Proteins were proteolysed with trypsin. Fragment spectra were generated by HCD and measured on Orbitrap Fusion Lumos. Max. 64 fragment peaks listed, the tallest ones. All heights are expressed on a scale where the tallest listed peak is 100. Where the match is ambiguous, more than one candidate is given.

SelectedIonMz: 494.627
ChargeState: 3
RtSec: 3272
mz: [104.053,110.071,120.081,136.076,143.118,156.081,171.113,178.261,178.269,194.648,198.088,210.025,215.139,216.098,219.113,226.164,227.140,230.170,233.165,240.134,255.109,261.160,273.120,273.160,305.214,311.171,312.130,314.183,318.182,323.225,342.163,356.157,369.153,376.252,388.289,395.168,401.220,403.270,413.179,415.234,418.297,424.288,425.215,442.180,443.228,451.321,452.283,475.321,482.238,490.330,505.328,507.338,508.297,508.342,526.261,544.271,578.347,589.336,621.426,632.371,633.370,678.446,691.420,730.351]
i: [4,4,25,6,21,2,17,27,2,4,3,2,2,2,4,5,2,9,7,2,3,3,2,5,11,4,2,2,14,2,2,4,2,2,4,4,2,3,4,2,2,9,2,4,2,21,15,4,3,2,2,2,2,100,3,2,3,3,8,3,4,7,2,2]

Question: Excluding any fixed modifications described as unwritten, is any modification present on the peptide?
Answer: Yes, the peptide carries a TMTpro tag on K13.

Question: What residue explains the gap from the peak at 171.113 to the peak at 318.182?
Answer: It works out to 147.069, which fits phenylalanine (F) (residue mass 147.068).

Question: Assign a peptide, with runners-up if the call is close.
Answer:
1. VAFITGGGTGLGK[+304.2071]: 0.99

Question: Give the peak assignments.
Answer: 120.081 Imm-F, 143.118 a2, 171.113 b2, 198.088 int(TGG-H2O), 215.139 int(IT), 216.098 int(TGG), 219.113 int(AF), 226.164 y1 2+, 233.165 int(FI-CO), 261.160 int(FI), 273.120 int(TGGG), 305.214 cleaved tag, 318.182 b3, 451.321 y1, 490.330 y2-H2O, 508.342 y2, 589.336 b6, 621.426 y3, 678.446 y4

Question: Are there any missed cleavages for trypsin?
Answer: No.

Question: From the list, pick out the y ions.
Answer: y1, y2, y3 and y4.

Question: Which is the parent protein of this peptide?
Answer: 2,4-dienoyl-CoA reductase [(3E)-enoyl-CoA-producing], mitochondrial (Decr1, Q9CQ62), residues 61 to 73.